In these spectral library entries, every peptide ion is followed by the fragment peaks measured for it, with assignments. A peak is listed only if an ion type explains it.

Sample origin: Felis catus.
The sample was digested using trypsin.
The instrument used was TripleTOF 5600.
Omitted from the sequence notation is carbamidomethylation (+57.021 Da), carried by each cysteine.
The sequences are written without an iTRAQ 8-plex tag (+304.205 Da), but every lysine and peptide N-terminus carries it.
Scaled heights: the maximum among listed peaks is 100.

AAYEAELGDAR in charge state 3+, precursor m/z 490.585
136.076=98 "Imm-Y",158.094=33 "y1-NH3"
175.121=59 "y1",229.130=20 "y2-NH3"
246.158=100 "y2",376.250=81 "b1"
418.209=38 "y4",447.283=82 "b2"
531.295=19 "y5",731.360=23 "y7"
739.388=27 "b4"
Confidence: probable, 90%

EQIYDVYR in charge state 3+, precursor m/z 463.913
101.072=6 "Imm-Q",136.076=100 "Imm-Y"
158.092=12 "y1-NH3",175.119=33 "y1"
251.103=7 "int(YD-CO)",279.098=16 "int(YD)"
321.157=29 "y2-NH3",338.184=12 "y2"
378.167=7 "int(YDV)",392.182=5 "int(IYD)"
406.258=9 "a1",434.253=89 "b1"
437.250=55 "y3",534.325=7 "a2"
535.252=5 "y4-NH3",552.279=40 "y4"
562.314=61 "b2",675.388=5 "b3"
715.341=44 "y5"
Confidence: confident, 99%

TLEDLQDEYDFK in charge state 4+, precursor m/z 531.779
136.077=100 "Imm-Y",305.212=33 "intact tag"
406.260=47 "b1",451.319=94 "y1"
501.332=14 "b2-H2O",519.339=32 "b2"
598.384=39 "y2",648.389=20 "b3"
713.418=15 "y3",763.408=97 "b4"
Confidence: confident, 99%

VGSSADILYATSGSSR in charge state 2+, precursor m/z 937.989
175.119=3 "y1",376.280=2 "a1"
404.275=16 "b1",461.296=2 "b2"
548.332=2 "b3",594.282=2 "y6"
665.321=2 "y7",821.429=4 "b6"
828.391=3 "y8",934.513=3 "b7"
941.457=3 "y9",1047.586=3 "b8"
1054.563=7 "y10",1327.640=1 "y13"
1414.698=2 "y14",1471.721=14 "y15"
1874.966=100 "precursor"
Confidence: confident, 99%

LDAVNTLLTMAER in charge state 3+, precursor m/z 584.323
158.089=15 "y1-NH3",175.118=56 "y1"
187.141=11 "int(TL-CO)",197.127=10 "int(TL-H2O)"
215.138=12 "int(TL)",287.130=8 "y2-NH3"
358.171=9 "y3-NH3",418.295=46 "b1"
506.238=9 "y4",604.354=100 "b3"
607.286=35 "y5",702.353=9 "y6-H2O"
703.432=32 "b4",720.378=43 "y6"
817.464=13 "b5",833.441=11 "y7"
900.493=14 "b6-H2O"
Confidence: confident, 99%

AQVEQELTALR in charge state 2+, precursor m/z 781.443
175.119=12 "y1",288.202=4 "y2"
305.211=7 "intact tag",376.246=18 "b1"
504.308=11 "b2",573.374=7 "y5"
603.368=6 "b3",830.480=5 "y7"
959.519=9 "y8",989.519=6 "b6"
1058.585=7 "y9",1186.614=6 "b8-NH3"
1186.646=11 "y10",1257.680=66 "b9-NH3"
1561.885=100 "precursor"
Confidence: confident, 99%